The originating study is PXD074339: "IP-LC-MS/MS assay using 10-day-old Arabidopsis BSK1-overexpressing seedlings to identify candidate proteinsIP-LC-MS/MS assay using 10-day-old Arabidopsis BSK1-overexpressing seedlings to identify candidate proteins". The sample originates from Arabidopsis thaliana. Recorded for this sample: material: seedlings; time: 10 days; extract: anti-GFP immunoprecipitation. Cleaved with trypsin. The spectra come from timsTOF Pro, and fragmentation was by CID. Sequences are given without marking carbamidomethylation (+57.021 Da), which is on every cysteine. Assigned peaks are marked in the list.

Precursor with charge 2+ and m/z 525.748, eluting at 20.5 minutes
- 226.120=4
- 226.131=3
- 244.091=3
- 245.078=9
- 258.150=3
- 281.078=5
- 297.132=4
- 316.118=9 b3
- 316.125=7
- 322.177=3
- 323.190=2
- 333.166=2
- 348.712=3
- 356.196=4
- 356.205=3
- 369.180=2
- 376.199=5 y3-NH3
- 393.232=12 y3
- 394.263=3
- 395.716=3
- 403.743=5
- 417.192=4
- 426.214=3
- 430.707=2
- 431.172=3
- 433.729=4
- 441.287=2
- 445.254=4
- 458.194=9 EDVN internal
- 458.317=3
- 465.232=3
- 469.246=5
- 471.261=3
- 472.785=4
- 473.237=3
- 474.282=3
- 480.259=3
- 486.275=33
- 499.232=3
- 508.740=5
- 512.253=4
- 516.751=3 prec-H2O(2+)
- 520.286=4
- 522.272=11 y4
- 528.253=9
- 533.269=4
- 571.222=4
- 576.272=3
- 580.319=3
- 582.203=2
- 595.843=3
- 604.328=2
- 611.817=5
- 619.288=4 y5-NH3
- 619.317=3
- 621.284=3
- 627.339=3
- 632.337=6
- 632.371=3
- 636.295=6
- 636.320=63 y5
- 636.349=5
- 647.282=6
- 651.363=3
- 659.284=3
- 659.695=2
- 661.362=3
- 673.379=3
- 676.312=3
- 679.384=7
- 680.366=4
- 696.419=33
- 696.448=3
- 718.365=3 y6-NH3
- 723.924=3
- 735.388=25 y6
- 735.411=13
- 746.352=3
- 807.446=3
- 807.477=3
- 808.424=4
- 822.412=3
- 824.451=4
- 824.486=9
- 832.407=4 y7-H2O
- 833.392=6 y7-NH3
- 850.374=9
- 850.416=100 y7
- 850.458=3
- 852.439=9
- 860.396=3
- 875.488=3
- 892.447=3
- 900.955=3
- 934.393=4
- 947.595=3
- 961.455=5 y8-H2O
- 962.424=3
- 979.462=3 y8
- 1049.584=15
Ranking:
1. AEDVNEAFR (prob. 99%)
Molecular formula: C44H67N13O17 | Calculated monoisotopic mass: 1049.4778 Da | Measured neutral mass: 1049.481 Da